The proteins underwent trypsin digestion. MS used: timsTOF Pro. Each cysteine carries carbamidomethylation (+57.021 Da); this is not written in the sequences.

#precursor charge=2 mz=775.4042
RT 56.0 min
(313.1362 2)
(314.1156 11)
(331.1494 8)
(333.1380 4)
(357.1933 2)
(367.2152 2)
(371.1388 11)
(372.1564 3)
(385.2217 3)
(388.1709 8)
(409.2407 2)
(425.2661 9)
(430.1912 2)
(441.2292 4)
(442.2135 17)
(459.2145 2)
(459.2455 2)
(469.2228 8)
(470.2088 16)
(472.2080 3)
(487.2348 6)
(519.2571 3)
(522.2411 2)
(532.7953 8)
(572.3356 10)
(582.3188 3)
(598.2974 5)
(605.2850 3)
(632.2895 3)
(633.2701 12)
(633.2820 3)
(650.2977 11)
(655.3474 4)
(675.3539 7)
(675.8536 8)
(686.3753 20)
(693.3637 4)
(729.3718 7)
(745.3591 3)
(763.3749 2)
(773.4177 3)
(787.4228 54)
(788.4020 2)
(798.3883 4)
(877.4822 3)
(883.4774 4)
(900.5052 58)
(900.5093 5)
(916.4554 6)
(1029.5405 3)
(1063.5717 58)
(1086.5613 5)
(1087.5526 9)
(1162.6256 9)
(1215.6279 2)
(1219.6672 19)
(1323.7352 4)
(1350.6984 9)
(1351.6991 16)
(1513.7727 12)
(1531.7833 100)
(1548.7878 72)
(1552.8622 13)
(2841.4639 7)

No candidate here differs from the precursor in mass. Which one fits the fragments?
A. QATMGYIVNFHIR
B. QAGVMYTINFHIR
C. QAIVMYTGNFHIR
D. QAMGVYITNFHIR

The answer is D.

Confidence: 99%
Assigned peaks: 313.1362 b3-H2O | 314.1156 b3-NH3 | 331.1494 b3 | 371.1388 b4-NH3 | 388.1709 b4 | 425.2661 y3 | 469.2228 b5-H2O | 470.2088 b5-NH3 | 487.2348 b5 | 572.3356 y4 | 632.2895 b6-H2O | 633.2701 b6-NH3 | 650.2977 b6 | 675.8536 y11²⁺ | 686.3753 y5 | 745.3591 b7-H2O | 763.3749 b7 | 787.4228 y6 | 883.4774 y7-NH3 | 900.5052 y7 | 1063.5717 y8 | 1162.6256 y9 | 1219.6672 y10 | 1350.6984 y11